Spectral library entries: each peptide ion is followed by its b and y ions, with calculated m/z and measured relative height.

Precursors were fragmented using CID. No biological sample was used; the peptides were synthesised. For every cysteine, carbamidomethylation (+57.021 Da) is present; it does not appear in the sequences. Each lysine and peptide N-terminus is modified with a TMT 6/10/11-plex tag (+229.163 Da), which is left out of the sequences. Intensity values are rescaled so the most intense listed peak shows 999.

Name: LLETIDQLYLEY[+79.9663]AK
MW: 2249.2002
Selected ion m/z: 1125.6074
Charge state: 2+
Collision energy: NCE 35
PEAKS
(343.2543 80) "b1";
(376.2757 509) "y1";
(447.3128 200) "y2";
(456.3383 190) "b2";
(585.3809 240) "b3";
(668.8412 60) "y8++";
(686.4286 240) "b4";
(690.3425 200) "y3";
(726.3547 40) "y9++";
(799.5127 250) "b5";
(819.3851 110) "y4";
(833.4205 90) "y11++";
(897.9418 220) "y12++";
(914.5396 999) "b6";
(932.4692 579) "y5";
(954.4839 220) "y13++";
(1042.5981 559) "b7";
(1095.5325 689) "y6";
(1155.6823 440) "b8";
(1208.6166 230) "y7";
(1318.7456 480) "b9";
(1336.6752 50) "y8";
(1431.8296 250) "b10";
(1451.7020 420) "y9";
(1560.8722 230) "b11";
(1564.7861 180) "y10";
(1665.8339 100) "y11";
(1794.8765 60) "y12";
(1803.9019 70) "b12";
(1874.9390 80) "b13";
(1907.9604 60) "y13"

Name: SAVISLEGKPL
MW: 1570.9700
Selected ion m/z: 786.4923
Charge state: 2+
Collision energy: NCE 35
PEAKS
(317.2022 30) "b1";
(386.7419 10) "y5++";
(388.2393 70) "b2";
(443.2840 20) "y6++";
(486.8000 20) "y7++";
(487.3078 180) "b3";
(586.4125 40) "y3";
(600.3918 170) "b4";
(628.3948 30) "y10++";
(643.4340 170) "y4";
(672.4186 999) "b9++";
(687.4238 90) "b5";
(720.9449 250) "b10++";
(772.4766 90) "y5";
(800.5079 40) "b6";
(885.5607 50) "y6";
(929.5505 150) "b7";
(972.5927 170) "y7";
(986.5720 60) "b8";
(1085.6768 140) "y8";
(1184.7452 40) "y9";
(1255.7823 30) "y10";
(1343.8298 30) "b9"

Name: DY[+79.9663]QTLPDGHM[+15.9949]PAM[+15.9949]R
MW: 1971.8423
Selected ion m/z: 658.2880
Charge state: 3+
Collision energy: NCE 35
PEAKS
(345.1971 20) "b1";
(416.1837 60) "y7++";
(490.2442 210) "y4";
(522.2235 190) "y9++";
(578.7655 20) "y10++";
(588.2268 10) "b2";
(629.2894 10) "y11++";
(637.2796 999) "y5";
(668.7922 40) "b9++";
(716.2854 20) "b3";
(742.3099 70) "b10++";
(774.3386 10) "y6";
(817.3331 50) "b4";
(831.3600 10) "y7";
(930.4171 110) "b5";
(1043.4397 50) "y9";
(1142.4968 40) "b7"

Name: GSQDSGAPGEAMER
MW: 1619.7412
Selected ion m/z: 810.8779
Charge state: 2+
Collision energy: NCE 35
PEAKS
(287.1917 40) "b1";
(374.2237 30) "b2";
(430.7002 10) "y8++";
(435.2020 10) "y3";
(502.2823 60) "b3";
(506.2391 290) "y4";
(617.3092 999) "b4";
(635.2817 20) "y5";
(692.3032 40) "y6";
(704.3412 90) "b5";
(761.3627 220) "b6";
(789.3560 380) "y7";
(832.3998 460) "b7";
(860.3931 40) "y8";
(917.4146 90) "y9";
(929.4526 20) "b8";
(986.4741 60) "b9";
(1004.4466 969) "y10";
(1115.5166 270) "b10";
(1119.4735 60) "y11";
(1186.5537 60) "b11";
(1247.5321 40) "y12";
(1317.5942 40) "b12";
(1334.5641 50) "y13";
(1446.6368 180) "b13"

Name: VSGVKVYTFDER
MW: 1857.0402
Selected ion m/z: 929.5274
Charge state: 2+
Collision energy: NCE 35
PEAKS
(304.1616 360) "y2";
(329.2386 70) "b1";
(416.2707 40) "b2";
(419.1885 10) "y3";
(473.2921 60) "b3";
(514.8470 30) "b6++";
(566.2569 10) "y4";
(572.3605 40) "b4";
(596.3787 20) "b7++";
(643.8508 10) "y8++";
(646.9026 20) "b8++";
(667.3046 40) "y5";
(693.3849 10) "y9++";
(720.4368 40) "b9++";
(721.8957 40) "y10++";
(765.4117 100) "y11++";
(777.9503 150) "b10++";
(830.3679 120) "y6";
(842.4716 140) "b11++";
(1028.6869 90) "b6";
(1191.7501 80) "b7";
(1286.6942 70) "y8";
(1292.7979 30) "b8";
(1385.7626 10) "y9";
(1439.8662 20) "b9";
(1442.7841 60) "y10";
(1529.8162 160) "y11";
(1554.8932 999) "b10";
(1683.9358 150) "b11"

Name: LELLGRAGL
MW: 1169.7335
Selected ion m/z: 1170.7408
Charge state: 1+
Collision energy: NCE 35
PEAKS
(343.2543 60) "b1";
(416.2616 20) "y4";
(472.2969 420) "b2";
(473.2831 70) "y5";
(585.3809 569) "b3";
(586.3671 150) "y6";
(698.4650 669) "b4";
(699.4512 999) "y7";
(755.4865 260) "b5";
(828.4938 70) "y8";
(911.5876 849) "b6";
(982.6247 130) "b7";
(1039.6461 509) "b8"